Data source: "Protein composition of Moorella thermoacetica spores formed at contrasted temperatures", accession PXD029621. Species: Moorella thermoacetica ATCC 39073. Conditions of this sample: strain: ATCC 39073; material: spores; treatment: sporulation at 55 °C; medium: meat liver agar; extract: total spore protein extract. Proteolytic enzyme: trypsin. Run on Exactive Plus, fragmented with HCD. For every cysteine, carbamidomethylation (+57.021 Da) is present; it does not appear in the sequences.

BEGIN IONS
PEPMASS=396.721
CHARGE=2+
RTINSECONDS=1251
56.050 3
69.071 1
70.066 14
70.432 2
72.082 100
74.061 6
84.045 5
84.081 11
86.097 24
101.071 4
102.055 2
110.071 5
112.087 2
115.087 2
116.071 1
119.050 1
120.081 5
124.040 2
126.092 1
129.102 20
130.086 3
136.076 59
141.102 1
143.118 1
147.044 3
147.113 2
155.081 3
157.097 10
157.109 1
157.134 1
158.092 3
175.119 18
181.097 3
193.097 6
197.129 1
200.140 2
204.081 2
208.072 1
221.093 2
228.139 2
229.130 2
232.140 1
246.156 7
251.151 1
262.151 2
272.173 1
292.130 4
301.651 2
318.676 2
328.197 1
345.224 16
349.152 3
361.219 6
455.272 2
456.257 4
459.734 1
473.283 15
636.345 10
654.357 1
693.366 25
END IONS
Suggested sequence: VGYQVAR [99%]
PTMs: none | Molecular formula: C35H57N11O10 | Explained intensity: 72% | Bonds covered: 6 of 6 | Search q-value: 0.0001
Marked peaks:
* 72.082 = imm V
* 84.045 = imm Q-NH3
* 101.071 = imm Q
* 112.087 = imm R-NH3
* 129.102 = a2
* 136.076 = imm Y
* 157.097 = b2
* 157.109 = y1-H2O
* 158.092 = y1-NH3
* 175.119 = y1
* 193.097 = int(GY-CO)
* 221.093 = int(GY)
* 229.130 = y2-NH3
* 246.156 = y2
* 292.130 = int(YQ)
* 318.676 = y5 2+
* 328.197 = y3-NH3
* 345.224 = y3
* 349.152 = int(GYQ)
* 455.272 = y4-H2O
* 456.257 = y4-NH3
* 473.283 = y4
* 636.345 = y5
* 693.366 = y6